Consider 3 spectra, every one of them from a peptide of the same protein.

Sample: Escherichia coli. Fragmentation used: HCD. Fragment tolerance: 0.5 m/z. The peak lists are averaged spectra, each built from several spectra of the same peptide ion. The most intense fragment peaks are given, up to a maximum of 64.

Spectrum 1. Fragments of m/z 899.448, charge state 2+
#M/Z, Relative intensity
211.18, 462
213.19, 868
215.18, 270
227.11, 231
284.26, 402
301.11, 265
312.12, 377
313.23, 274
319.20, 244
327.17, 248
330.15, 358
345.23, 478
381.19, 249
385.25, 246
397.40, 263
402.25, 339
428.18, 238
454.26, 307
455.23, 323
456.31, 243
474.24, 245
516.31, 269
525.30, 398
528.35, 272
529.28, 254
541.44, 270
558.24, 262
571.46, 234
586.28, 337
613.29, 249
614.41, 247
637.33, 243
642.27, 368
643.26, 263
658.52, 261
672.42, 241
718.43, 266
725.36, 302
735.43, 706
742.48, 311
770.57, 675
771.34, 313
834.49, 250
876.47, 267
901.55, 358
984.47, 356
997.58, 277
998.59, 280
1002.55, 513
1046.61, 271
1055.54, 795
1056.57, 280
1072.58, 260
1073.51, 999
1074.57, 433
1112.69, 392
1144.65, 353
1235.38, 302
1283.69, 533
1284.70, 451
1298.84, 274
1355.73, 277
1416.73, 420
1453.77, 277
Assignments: {"b9": 1073.51, "b2": 213.19, "b9-H2O": 1055.54, "b6": 770.57, "b11": 1283.69, "b8": 1002.55, "y2": 345.23, "b11 13C": 1284.70, "b9 13C": 1074.57, "b5": 642.27, "b7": 901.55, "y3": 402.25, "a6": 742.48, "y6": 725.36, "b13": 1453.77, "y2-H2O": 327.17, "y3-NH3": 385.25}
Leading candidate: LVEYHQMTAPLIGYY
Conf.: high

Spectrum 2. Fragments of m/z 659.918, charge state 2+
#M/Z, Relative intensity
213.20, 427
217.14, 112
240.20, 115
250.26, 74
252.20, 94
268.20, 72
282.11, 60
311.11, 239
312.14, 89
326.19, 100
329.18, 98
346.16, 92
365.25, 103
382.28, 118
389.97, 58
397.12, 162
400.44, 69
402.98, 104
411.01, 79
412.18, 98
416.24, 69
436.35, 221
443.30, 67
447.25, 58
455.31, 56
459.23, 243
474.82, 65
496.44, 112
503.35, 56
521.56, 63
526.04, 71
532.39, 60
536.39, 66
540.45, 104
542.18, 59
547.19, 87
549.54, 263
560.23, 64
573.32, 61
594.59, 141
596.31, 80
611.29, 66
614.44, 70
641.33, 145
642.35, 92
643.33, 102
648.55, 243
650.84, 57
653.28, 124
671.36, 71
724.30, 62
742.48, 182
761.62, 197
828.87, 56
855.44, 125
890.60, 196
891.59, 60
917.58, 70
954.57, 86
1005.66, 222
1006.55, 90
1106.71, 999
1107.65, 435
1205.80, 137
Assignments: {"y10": 1106.71, "y10 13C": 1107.65, "b2": 213.20, "y5": 549.54, "y6": 648.55, "y9": 1005.66, "y4": 436.35, "y7": 761.62, "y8": 890.60, "a7": 742.48, "y11-H2O^2": 594.59, "y11": 1205.80, "b5-H2O": 540.45, "y3": 365.25, "y9 13C": 1006.55, "b9": 954.57, "b6": 671.36, "y5-NH3": 532.39, "y8 13C": 891.59, "y9^2": 503.35}
Leading candidate: LVTDELVIAL(+6.02)VK
Conf.: high

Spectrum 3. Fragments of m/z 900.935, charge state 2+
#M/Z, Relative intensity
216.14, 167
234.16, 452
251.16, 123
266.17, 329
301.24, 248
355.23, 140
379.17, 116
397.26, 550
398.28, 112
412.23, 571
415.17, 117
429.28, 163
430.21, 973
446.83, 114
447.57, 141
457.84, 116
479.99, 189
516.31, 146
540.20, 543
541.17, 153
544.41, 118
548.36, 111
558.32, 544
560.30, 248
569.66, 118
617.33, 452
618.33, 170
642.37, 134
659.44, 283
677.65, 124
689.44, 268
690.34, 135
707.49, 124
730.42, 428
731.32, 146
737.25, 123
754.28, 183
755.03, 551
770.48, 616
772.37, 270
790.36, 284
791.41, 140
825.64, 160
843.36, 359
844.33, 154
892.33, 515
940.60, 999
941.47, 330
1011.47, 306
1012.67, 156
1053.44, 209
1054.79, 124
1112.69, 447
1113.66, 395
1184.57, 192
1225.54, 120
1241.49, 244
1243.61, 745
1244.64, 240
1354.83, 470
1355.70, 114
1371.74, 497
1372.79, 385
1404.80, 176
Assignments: {"y8": 940.60, "b3": 430.21, "y11": 1243.61, "b3-H2O": 412.23, "y13^2": 755.03, "y3": 397.26, "b4": 558.32, "b4-H2O": 540.20, "prec-H2O^2": 892.33, "y12": 1371.74, "y2": 234.16, "y5": 617.33, "y10": 1112.69, "y6": 730.42, "y10 13C": 1113.66, "y12 13C": 1372.79, "y7 or b7-H2O": 843.36, "y8 13C": 941.47, "y9": 1011.47, "b6": 790.36, "b6-H2O": 772.37, "b5": 689.44, "y4": 560.30, "b11": 1241.49, "y11 13C": 1244.64, "b9-H2O": 1053.44, "b10": 1184.57, "b8^2": 479.99, "b12": 1404.80, "y5 13C": 618.33, "y2-H2O": 216.14, "y6 13C": 731.32, "b6 13C": 791.41, "b5 13C": 690.34, "y3-H2O": 379.17, "y3 13C": 398.28}
Leading candidate: EYHQMTAPLIGYYSK
Conf.: high

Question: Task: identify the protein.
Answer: Adenylate kinase (adk, P69441).

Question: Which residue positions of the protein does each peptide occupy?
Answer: LVTDELVIALVK (58-69), LVEYHQMTAPLIGYY (168-182), EYHQMTAPLIGYYSK (170-184).

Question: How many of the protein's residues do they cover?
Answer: The coverage comes to 29 of 214 residues, or 14%.